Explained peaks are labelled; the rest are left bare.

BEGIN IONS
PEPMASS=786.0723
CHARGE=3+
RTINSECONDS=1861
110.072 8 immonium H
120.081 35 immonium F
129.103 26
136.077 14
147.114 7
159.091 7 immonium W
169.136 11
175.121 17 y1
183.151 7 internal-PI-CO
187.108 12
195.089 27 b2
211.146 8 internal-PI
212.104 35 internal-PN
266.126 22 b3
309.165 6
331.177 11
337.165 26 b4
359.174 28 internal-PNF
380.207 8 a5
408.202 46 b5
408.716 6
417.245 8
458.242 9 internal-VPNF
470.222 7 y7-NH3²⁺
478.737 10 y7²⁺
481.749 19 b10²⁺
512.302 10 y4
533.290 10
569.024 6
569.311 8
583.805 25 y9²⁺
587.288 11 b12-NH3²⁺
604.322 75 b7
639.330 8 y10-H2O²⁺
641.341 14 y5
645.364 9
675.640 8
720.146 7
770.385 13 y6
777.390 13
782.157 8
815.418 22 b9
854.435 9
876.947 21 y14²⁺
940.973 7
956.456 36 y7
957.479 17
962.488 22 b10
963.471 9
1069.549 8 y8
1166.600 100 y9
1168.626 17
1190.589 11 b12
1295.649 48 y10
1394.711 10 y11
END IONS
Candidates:
  GHAAAPVPNFVEPIWEEHLSR | very strong
Modified residues: none
Precursor error: +8.1 ppm
Bonds covered: 15 of 20
Source protein: Uncharacterized protein (C3Y92_20275, A0A4P6HTT8)
Protein positions: 403-423

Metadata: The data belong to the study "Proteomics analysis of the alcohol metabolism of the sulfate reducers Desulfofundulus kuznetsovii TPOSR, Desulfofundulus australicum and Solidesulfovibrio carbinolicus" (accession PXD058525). Experimental condition: material: cells; genotype: wild type; treatment: electron donor: ethanol; dose: 20 mM; medium: sulfate basal medium with cobalt and vitamin B12; time: mid-exponential phase. The peptides come from proteins digested with trypsin. Instrument and fragmentation method: Orbitrap Exploris 480, HCD.